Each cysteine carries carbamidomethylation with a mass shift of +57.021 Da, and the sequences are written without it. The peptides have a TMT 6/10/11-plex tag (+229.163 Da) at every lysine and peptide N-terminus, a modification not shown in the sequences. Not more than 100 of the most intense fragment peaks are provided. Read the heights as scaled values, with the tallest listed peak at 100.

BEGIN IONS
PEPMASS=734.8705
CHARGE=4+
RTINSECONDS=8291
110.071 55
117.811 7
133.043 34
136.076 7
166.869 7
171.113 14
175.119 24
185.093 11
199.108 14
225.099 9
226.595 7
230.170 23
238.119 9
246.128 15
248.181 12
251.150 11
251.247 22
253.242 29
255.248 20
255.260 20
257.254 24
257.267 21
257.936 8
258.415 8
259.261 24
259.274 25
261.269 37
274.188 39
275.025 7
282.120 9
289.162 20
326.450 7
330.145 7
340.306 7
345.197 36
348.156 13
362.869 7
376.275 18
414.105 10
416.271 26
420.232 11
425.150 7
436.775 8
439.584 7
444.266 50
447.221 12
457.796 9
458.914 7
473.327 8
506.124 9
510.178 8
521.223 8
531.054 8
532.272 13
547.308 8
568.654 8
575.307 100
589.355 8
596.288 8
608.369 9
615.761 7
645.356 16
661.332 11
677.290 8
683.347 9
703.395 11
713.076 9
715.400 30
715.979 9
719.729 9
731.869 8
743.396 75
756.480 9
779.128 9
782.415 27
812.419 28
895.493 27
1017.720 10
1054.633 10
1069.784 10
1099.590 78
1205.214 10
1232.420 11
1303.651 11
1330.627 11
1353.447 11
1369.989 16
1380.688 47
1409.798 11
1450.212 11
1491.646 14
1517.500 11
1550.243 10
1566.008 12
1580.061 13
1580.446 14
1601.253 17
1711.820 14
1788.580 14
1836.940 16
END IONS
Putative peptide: DVMPACLNDPTLGSHGFIHLEEVR (secure, 99%)
Molecular formula: C125[13C]4H203N34[15N]O39S2; Calculated monoisotopic mass: 2935.4523 Da; Bonds covered: 11 of 23; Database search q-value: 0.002; Source protein: AB hydrolase-1 domain-containing protein (MGAL_10B091871, A0A8B6HJC0); Protein positions: 49-72; Taxon: Mytilus galloprovincialis
Peak assignments: 175.119 -> y1+, 274.188 -> y2+, 532.272 -> y4+, 645.356 -> y5+, 782.415 -> y6+, 895.493 -> y7+, 1099.590 -> y9+, 345.197 -> b1+, 444.266 -> b2+, 575.307 -> b3+, 743.396 -> b5+, 416.271 -> a2+, 547.308 -> a3+, 715.400 -> a5+, 282.120 -> int GSH, 110.071 -> imm H, 133.043 -> imm C(cam), 230.170 -> whole tag

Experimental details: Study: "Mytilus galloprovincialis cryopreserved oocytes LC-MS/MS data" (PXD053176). In terms of species, the sample is from Mytilus galloprovincialis. Recorded for this sample: material: oocytes; multiplexed conditions: seawater control, DMSO 1.5 M, ethylene glycol 1.5 M, each cryoprotectant with flash freezing or monitored slow freezing; fraction: 4. Enzymatic digestion was performed using trypsin. Tandem mass spectra were obtained on LTQ Orbitrap Elite.